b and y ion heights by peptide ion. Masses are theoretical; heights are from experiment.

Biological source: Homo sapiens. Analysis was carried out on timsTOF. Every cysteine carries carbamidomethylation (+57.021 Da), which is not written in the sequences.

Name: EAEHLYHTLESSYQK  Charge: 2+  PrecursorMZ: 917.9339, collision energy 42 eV
467.188 68 b4
525.267 81 y4
580.273 95 b5
612.299 40 y5
741.341 100 y6
743.336 63 b6
854.425 73 y7
880.395 38 b7
955.473 33 y8
981.442 63 b8
1092.532 27 y9
1094.526 24 b9
1255.595 30 y10
1368.679 68 y11
1560.697 24 b13

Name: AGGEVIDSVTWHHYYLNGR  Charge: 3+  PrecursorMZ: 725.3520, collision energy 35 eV
315.130 37 b4
346.183 43 y3
414.198 63 b5
459.267 36 y4
527.282 41 b6
530.260 75 y8++
622.331 21 y5
623.299 44 y9++
642.309 30 b7
673.823 64 y10++
695.331 23 b13++
723.357 28 y11++
729.341 39 b8
766.873 44 y12++
785.394 19 y6
824.387 75 y13++
880.929 100 y14++
922.453 29 y7
929.457 25 b10
930.463 32 y15++
971.958 30 b17++
994.984 35 y16++
1023.495 34 y17++
1052.006 27 y18++
1059.512 35 y8
1346.639 23 y10

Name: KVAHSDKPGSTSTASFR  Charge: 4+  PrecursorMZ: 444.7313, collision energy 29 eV
299.208 38 b3
322.187 17 y2
409.219 41 y3
436.267 49 b4
480.257 57 y4
523.299 39 b5
569.796 53 y11++
581.304 100 y5
638.326 31 b6
648.831 25 b13++
668.336 13 y6
684.349 38 b14++
727.865 30 b15++
766.421 15 b7
769.384 51 y7
1007.527 16 b10

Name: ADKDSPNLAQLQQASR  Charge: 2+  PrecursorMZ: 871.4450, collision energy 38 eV
430.193 81 b4
461.247 95 y4
517.225 100 b5
589.305 55 y5
614.278 23 b6
702.389 86 y6
728.321 29 b7
830.448 60 y7
841.405 45 b8
901.485 63 y8
912.442 65 b9
1153.585 39 b11
1225.665 57 y11
1427.724 21 y13

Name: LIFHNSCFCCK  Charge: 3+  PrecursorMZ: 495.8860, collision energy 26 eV
227.175 53 b2
307.143 16 y2
387.640 48 y5++
467.174 15 y3
511.303 21 b4
556.707 58 y8++
614.242 33 y4
625.346 19 b5
630.241 100 y9++
686.783 39 y10++
712.378 22 b6
774.273 21 y5
861.305 32 y6
872.408 38 b7
975.348 18 y7
1019.477 15 b8
1112.407 27 y8